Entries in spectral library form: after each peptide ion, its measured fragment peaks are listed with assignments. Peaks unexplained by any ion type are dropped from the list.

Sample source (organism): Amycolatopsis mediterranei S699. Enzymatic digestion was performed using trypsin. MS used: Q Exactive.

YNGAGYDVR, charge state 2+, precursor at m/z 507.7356
136.075 ... 100 immonium Y | 274.187 ... 62 y2 | 737.357 ... 39 y7 | 609.297 ... 31 y5
175.119 ... 17 y1 | 278.113 ... 11 b2 | 851.401 ... 11 y8 | 72.081 ... 9 immonium V
261.088 ... 9 b2-17 | 335.133 ... 8 b3 | 834.366 ... 6 y8-17 | 389.212 ... 5 y3
158.092 ... 3 y1-17 | 680.331 ... 3 y6 | 250.118 ... 2 a2 | 552.274 ... 2 y4
318.108 ... 2 b3-17 | 88.039 ... 2 immonium D | 243.109 ... 2 int NGA
Confidence: very high, 99%

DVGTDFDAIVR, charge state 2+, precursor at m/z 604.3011
187.107 ... 100 a2 | 993.499 ... 69 y9 | 835.429 ... 29 y7 | 720.403 ... 26 y6
215.102 ... 23 b2 | 458.306 ... 21 y4 | 573.333 ... 16 y5 | 488.248 ... 13 y9-18^2
975.487 ... 12 y9-18 | 86.097 ... 12 immonium L/I | 175.119 ... 11 y1 | 936.469 ... 8 y8
272.123 ... 7 b3 | 120.080 ... 7 immonium F | 274.186 ... 5 y2 | 159.076 ... 5 int GT
131.081 ... 3 int GT-28 | 88.040 ... 2 a1 | 263.101 ... 1 int DF
Confidence: very high, 99%